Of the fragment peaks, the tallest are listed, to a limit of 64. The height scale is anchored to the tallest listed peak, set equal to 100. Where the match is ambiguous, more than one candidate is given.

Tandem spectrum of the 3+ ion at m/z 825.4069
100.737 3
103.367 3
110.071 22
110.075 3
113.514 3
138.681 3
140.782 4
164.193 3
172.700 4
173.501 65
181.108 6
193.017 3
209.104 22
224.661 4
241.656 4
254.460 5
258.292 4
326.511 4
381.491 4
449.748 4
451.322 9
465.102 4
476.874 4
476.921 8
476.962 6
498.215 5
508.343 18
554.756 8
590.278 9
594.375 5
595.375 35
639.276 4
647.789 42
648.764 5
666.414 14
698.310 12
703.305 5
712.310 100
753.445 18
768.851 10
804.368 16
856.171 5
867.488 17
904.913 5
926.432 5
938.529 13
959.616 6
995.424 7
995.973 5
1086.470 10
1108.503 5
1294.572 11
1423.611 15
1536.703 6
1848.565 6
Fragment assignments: 451.32: y(1); 508.34: y(2); 595.38: y(3); 666.41: y(4); 753.45: y(5); 867.49: y(6); 938.53: y(7); 209.10: b(2); 995.42: b(8); 498.22: b(8) 2+; 1108.50: b(9); 554.76: b(9) 2+; 590.28: b(10) 2+; 1294.57: b(11); 647.79: b(11) 2+; 1423.61: b(12); 712.31: b(12) 2+; 1536.70: b(13); 768.85: b(13) 2+; 804.37: b(14) 2+; 904.91: b(16) 2+; 639.28: b(11)-NH3 2+; 703.31: b(12)-H2O 2+; 181.11: a(2); 110.07: Imm-H
Rank 1: HAEQERDELADEIANSASGK(tmtpro)
Conf.: high, 99%
Also possible: none in contention
PTMs: a TMTpro tag on K20
Chemical formula: C95[13C]7H165N29[15N]2O40
Calculated monoisotopic mass: 2473.2006 Da
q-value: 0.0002
Residues the ladder does not order: H1-A2, E3-E8

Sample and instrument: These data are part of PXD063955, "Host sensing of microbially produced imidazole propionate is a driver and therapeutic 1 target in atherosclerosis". organism=Mus musculus. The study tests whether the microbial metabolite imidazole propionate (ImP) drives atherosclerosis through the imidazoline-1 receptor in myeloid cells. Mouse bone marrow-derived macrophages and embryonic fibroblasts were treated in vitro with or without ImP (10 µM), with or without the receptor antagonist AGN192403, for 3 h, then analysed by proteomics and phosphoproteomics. Digestion: trypsin. Fragmentation by HCD; spectra measured on Orbitrap Fusion.